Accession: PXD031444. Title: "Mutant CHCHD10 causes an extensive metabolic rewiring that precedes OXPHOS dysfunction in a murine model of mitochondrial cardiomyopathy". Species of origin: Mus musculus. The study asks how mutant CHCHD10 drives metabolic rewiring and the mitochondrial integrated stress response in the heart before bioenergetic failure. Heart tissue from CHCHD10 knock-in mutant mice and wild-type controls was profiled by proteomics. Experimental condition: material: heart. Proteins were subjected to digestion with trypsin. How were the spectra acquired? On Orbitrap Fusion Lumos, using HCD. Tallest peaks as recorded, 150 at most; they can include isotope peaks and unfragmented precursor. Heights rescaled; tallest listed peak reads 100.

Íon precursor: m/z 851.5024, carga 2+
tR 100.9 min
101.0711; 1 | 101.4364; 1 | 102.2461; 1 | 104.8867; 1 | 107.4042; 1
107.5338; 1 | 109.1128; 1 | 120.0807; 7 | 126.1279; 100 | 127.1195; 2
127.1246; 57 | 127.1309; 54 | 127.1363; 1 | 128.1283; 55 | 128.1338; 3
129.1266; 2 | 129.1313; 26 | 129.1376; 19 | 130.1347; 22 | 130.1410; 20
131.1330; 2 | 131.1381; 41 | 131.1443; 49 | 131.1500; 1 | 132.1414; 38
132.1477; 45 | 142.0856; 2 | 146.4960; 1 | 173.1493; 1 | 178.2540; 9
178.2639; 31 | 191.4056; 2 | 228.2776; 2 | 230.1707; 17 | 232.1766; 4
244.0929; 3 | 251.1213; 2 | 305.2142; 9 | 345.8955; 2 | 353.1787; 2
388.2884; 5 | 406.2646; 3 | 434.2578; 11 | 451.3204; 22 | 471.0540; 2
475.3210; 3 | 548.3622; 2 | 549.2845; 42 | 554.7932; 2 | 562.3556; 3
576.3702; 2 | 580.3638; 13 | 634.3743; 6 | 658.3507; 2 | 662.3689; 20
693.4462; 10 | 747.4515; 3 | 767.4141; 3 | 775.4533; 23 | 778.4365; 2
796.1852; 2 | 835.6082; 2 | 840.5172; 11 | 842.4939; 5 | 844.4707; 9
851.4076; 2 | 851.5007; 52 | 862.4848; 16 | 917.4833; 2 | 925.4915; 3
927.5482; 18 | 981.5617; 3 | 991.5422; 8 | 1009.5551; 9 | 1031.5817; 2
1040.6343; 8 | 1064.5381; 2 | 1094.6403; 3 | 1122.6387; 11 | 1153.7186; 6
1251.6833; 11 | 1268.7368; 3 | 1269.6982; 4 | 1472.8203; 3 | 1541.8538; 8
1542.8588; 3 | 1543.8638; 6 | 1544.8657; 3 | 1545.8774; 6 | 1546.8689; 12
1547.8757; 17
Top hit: [TMTpro]-EDILSFLEK[TMTpro] [firm, 99%]
Molecular formula: C66[13C]14H130N12[15N]4O23; Theoretical neutral mass: 1700.9846 Da; Intensity explained: 82%; Source protein: Lipoamide acyltransferase component of branched-chain alpha-keto acid dehydrogenase complex, mitochondrial (Dbt, P53395); Species: Mus musculus; Neutral mass: 1700.990 Da
Fragment matches: [(120.0807, "imm. F"), (126.1279, "reporter"), (127.1195, "reporter"), (127.1246, "reporter"), (127.1309, "reporter"), (127.1363, "reporter"), (128.1283, "reporter"), (128.1338, "reporter"), (129.1266, "reporter"), (129.1313, "reporter"), (129.1376, "reporter"), (130.1347, "reporter"), (130.1410, "reporter"), (131.1330, "reporter"), (131.1381, "reporter"), (131.1443, "reporter"), (131.1500, "reporter"), (132.1414, "reporter"), (132.1477, "reporter"), (305.2142, "whole tag"), (406.2646, "a_1"), (434.2578, "b_1"), (451.3204, "y_1"), (549.2845, "b_2"), (562.3556, "y_2-18"), (580.3638, "y_2"), (634.3743, "a_3"), (662.3689, "b_3"), (693.4462, "y_3"), (775.4533, "b_4"), (840.5172, "y_4"), (842.4939, "precursor-18^2+"), (844.4707, "b_5-18"), (851.5007, "precursor^2+"), (862.4848, "b_5"), (927.5482, "y_5"), (981.5617, "a_6"), (991.5422, "b_6-18"), (1009.5551, "b_6"), (1040.6343, "y_6"), (1094.6403, "a_7"), (1122.6387, "b_7"), (1153.7186, "y_7"), (1251.6833, "b_8"), (1268.7368, "y_8")]